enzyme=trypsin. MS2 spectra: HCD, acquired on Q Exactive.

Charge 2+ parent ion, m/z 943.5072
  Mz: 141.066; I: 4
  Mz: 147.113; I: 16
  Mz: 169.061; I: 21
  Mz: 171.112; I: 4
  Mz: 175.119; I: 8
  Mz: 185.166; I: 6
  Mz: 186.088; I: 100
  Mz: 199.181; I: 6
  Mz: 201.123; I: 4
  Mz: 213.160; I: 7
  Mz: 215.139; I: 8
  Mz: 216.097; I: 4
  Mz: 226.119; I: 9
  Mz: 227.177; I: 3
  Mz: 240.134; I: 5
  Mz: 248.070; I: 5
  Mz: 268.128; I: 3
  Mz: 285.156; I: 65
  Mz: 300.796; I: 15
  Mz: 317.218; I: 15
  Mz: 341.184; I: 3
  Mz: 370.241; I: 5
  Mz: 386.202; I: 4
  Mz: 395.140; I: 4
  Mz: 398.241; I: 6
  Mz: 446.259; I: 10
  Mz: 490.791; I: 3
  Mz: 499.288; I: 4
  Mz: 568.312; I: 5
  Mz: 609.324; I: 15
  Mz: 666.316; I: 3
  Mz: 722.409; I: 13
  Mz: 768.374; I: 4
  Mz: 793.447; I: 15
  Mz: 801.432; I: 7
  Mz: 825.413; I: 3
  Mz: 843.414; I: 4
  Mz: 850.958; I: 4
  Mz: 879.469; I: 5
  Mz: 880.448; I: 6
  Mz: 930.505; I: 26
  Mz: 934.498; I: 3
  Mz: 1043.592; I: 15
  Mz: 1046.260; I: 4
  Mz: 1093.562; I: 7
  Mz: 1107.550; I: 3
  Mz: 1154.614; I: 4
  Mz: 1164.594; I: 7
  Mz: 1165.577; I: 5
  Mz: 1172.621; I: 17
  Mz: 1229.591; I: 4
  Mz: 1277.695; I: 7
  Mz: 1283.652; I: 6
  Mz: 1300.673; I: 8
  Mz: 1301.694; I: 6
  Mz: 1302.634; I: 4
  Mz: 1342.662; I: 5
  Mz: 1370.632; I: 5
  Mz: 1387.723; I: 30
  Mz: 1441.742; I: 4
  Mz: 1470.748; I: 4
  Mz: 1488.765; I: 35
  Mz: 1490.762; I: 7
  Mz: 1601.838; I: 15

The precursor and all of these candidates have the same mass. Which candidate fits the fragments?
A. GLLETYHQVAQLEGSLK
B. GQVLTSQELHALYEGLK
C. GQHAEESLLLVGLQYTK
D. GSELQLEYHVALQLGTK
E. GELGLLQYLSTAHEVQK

B - GQVLTSQELHALYEGLK.

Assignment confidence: very high
Marked peaks: 147.113 y1, 169.061 b2-NH3, 171.112 int. GL, 185.166 int. VL-CO, 186.088 b2, 213.160 int. VL, 215.139 int. LT, 216.097 int. SQ, 268.128 b3-NH3, 285.156 b3, 317.218 y3, 398.241 b4, 446.259 y4, 499.288 b5, 568.312 b6-H2O, 609.324 y5, 722.409 y6, 793.447 y7, 801.432 y14^2, 825.413 b8-H2O, 843.414 b8, 850.958 y15^2, 930.505 y8, 934.498 prec-H2O^2, 1043.592 y9, 1093.562 b10, 1154.614 y10-H2O, 1164.594 b11, 1172.621 y10, 1277.695 b12, 1283.652 y11-NH3, 1300.673 y11, 1387.723 y12, 1470.748 y13-H2O, 1488.765 y13, 1601.838 y14